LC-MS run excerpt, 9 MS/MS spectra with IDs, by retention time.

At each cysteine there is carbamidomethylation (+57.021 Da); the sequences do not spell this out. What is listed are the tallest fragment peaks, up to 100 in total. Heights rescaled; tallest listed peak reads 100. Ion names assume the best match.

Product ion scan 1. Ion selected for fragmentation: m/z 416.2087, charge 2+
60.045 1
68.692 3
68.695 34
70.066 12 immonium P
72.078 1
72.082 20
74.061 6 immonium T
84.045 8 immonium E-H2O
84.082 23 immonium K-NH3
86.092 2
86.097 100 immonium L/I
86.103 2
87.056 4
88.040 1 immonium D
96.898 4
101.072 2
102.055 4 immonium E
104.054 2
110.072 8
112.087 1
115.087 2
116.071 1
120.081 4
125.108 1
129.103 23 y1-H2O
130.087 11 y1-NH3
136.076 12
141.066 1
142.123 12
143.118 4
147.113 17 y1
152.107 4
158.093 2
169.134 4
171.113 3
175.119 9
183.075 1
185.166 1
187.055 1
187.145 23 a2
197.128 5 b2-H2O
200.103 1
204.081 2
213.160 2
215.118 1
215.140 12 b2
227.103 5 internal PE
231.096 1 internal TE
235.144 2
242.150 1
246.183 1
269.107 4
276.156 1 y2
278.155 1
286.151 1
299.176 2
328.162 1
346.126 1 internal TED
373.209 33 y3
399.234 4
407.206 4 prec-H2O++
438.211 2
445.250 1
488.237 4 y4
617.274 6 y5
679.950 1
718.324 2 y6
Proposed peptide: LTEDPEK
Confidence: 99%
Calculated monoisotopic mass: 830.4022 Da

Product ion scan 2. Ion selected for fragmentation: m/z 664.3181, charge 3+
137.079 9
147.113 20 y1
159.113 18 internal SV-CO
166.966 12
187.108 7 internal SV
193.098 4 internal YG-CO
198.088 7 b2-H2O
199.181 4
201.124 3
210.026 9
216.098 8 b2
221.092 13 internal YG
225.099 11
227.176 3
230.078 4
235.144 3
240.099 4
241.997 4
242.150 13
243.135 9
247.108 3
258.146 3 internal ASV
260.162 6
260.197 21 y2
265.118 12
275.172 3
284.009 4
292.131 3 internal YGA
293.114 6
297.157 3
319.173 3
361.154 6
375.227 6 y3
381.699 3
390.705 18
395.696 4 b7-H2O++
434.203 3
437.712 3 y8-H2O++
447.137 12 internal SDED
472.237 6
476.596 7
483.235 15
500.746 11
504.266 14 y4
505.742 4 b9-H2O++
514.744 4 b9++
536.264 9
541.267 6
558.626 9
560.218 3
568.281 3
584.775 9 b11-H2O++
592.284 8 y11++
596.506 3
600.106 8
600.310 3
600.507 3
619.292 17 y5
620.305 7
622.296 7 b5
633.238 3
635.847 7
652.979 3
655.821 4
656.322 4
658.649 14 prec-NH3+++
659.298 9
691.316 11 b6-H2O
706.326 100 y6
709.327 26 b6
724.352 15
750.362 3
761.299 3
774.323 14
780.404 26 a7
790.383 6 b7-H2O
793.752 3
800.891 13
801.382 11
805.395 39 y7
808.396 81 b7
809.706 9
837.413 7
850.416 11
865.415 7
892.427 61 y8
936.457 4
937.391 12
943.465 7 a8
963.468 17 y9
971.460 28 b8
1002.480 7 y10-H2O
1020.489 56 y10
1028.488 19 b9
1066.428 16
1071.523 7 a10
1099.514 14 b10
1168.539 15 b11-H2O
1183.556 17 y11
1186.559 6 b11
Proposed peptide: SQRYSSVYGASVSDEDLK
Confidence: 99%
Calculated monoisotopic mass: 1989.9280 Da

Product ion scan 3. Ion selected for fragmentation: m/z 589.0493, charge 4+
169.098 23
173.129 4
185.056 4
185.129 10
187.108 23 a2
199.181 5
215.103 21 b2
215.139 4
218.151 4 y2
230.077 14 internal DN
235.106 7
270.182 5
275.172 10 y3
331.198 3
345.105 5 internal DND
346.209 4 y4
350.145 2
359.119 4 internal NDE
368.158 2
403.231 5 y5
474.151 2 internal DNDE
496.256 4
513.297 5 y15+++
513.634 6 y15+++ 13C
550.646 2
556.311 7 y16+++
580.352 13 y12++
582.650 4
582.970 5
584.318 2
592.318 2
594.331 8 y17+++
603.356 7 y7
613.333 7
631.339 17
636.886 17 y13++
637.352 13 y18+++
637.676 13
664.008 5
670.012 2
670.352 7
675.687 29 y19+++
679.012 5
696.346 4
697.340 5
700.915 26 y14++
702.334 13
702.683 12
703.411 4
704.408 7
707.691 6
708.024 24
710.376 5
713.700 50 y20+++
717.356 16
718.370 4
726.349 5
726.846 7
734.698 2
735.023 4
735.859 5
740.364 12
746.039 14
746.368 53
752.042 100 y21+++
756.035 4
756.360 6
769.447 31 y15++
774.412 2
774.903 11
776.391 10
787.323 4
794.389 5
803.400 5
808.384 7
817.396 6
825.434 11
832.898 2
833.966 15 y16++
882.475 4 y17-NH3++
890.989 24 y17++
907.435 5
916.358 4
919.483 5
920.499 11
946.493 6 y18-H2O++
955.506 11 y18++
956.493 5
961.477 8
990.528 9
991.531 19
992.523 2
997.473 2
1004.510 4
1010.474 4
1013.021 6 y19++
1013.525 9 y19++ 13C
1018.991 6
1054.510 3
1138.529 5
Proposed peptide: VDNDENEHQLSLRTVSLGAGAK
Confidence: 99%
Calculated monoisotopic mass: 2352.1670 Da

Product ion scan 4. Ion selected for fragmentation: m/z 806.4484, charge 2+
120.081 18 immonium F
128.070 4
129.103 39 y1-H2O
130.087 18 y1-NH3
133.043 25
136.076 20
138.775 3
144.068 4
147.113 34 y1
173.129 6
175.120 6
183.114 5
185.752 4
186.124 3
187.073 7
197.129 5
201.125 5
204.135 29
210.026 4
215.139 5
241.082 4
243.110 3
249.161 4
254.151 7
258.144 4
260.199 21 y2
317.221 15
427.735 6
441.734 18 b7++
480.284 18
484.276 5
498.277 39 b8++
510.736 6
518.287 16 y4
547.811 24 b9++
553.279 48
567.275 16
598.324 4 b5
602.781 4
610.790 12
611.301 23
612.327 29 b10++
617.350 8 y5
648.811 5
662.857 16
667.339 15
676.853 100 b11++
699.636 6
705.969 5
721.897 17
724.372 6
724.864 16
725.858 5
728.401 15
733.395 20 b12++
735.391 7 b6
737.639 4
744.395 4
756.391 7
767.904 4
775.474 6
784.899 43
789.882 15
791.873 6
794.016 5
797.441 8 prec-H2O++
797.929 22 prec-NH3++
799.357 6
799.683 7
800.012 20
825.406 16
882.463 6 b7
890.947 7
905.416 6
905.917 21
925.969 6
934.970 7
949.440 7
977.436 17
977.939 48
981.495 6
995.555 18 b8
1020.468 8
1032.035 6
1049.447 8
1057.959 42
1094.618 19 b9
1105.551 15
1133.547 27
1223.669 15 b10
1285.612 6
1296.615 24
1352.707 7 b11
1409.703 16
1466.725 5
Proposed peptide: IQREAHFLVEELK
Confidence: 99%
Calculated monoisotopic mass: 1610.8780 Da
Looks chimeric with: TPQGREYGMIYLGK/2 at m/z 806.91, with 204.135 = y2, 317.221 = y3, 480.284 = y4, 1133.547 = b10, 1296.615 = b11

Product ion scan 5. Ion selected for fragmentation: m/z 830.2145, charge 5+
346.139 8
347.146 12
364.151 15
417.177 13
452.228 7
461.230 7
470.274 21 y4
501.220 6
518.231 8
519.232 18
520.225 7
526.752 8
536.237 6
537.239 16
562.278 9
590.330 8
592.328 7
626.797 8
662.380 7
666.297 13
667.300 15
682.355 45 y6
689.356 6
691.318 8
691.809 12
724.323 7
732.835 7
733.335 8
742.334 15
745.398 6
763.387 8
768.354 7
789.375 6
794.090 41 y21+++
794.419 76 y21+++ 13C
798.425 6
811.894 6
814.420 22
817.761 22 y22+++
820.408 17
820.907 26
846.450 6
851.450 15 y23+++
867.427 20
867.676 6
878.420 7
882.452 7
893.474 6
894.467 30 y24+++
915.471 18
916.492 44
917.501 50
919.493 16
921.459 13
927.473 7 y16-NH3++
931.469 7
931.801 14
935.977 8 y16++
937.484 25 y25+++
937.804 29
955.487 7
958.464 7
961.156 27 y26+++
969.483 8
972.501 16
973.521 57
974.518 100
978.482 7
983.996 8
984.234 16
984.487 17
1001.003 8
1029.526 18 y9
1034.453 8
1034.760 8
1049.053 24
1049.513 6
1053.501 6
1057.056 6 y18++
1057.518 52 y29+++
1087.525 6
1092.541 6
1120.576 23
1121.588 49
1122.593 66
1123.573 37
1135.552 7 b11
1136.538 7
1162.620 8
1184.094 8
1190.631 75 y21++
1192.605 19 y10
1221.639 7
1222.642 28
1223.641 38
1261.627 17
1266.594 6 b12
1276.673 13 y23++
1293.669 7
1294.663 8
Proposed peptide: VDPAGRYFAGTMAEETAPAVLERHQGSLYSLFPDHSVK
Confidence: 90%
Calculated monoisotopic mass: 4146.0269 Da

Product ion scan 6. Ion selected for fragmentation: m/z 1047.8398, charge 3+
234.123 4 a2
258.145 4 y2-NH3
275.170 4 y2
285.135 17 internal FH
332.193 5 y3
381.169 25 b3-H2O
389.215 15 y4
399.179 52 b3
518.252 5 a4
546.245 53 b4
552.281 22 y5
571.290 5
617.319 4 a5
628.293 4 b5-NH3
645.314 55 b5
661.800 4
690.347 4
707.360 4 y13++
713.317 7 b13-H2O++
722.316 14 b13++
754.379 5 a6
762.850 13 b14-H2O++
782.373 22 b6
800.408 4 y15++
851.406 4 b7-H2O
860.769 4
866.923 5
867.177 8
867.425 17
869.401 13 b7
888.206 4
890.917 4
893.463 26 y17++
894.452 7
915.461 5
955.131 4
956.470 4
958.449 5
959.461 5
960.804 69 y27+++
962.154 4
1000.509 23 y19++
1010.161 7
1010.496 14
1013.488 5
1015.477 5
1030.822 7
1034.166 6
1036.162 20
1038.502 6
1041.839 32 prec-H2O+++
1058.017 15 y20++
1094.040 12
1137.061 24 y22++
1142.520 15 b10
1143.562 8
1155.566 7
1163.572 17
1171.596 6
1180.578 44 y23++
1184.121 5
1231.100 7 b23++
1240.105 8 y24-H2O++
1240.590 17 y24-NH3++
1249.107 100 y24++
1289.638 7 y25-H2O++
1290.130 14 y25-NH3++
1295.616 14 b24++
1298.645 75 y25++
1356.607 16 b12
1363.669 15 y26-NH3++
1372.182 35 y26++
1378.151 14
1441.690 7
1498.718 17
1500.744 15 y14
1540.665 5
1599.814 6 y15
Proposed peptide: NFHFVHSSADVDSVVSGTLRSAFEYGGQK
Confidence: 99%
Calculated monoisotopic mass: 3140.4952 Da

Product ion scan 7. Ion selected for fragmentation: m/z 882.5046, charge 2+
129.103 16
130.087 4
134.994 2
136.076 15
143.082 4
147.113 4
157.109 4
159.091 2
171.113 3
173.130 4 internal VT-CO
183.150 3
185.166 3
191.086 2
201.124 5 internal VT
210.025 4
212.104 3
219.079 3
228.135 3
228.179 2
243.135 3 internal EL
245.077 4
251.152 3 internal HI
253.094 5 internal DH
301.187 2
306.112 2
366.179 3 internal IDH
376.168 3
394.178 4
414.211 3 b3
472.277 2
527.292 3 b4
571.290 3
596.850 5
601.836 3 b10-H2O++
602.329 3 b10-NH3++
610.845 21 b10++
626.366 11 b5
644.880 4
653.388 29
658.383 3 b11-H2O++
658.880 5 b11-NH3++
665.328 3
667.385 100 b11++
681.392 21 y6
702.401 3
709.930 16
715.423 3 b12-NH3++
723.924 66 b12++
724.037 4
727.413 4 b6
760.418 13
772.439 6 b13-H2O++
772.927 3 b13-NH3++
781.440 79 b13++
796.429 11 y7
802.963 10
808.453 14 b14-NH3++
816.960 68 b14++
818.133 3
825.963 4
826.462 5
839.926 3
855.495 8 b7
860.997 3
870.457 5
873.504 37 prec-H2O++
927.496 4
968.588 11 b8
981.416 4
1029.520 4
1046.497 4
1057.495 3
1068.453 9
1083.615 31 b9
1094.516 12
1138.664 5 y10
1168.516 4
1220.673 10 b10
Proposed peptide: RQELVTKIDHILDAL
Confidence: 99%
Calculated monoisotopic mass: 1762.9941 Da

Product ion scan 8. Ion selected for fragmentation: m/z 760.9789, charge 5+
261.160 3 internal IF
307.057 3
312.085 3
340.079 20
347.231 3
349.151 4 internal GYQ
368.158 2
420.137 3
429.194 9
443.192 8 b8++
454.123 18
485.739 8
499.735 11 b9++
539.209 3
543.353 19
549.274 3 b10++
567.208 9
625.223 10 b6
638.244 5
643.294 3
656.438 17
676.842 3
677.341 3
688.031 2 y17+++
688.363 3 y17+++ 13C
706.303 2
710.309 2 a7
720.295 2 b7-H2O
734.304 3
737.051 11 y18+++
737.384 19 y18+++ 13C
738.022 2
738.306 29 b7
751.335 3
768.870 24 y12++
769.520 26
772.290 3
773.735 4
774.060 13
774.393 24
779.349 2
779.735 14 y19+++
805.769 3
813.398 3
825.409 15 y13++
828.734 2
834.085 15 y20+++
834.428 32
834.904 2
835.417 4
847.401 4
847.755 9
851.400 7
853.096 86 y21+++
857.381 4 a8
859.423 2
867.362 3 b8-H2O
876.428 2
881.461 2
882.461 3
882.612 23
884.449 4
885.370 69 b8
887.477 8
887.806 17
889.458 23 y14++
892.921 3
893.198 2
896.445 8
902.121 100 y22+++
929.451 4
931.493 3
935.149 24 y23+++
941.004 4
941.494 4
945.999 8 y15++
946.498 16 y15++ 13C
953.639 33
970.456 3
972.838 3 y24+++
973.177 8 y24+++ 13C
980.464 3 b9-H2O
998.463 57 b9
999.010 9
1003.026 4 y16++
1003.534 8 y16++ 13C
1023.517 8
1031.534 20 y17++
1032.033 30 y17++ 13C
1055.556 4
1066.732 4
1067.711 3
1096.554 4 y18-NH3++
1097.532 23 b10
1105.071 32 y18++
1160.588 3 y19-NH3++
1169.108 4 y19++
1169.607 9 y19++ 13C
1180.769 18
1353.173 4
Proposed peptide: ADHGDEIFLVFGYQFGNIKLPYTEEEEQLSRR
Confidence: 90%
Calculated monoisotopic mass: 3799.8482 Da

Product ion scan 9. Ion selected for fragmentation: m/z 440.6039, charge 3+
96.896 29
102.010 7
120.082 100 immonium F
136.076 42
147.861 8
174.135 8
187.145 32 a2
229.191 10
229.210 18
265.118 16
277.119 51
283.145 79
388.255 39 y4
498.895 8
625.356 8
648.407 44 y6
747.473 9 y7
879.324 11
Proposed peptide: TISALSVFLGLAK
Confidence: 90%
Calculated monoisotopic mass: 1318.7860 Da

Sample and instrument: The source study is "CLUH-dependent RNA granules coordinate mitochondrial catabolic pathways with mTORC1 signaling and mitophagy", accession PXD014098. The origin of the sample is Mus musculus. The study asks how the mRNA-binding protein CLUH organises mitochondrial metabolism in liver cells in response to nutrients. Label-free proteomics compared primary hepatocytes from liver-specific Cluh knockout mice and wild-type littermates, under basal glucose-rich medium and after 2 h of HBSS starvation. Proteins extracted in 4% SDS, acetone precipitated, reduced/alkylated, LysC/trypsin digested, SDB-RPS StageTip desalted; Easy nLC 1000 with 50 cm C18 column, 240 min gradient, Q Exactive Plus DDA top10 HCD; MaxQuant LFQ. Experimental condition: material: primary hepatocytes; genotype: liver-specific Cluh knockout. Peptides were generated by digestion with trypsin. Fragmentation mode: HCD.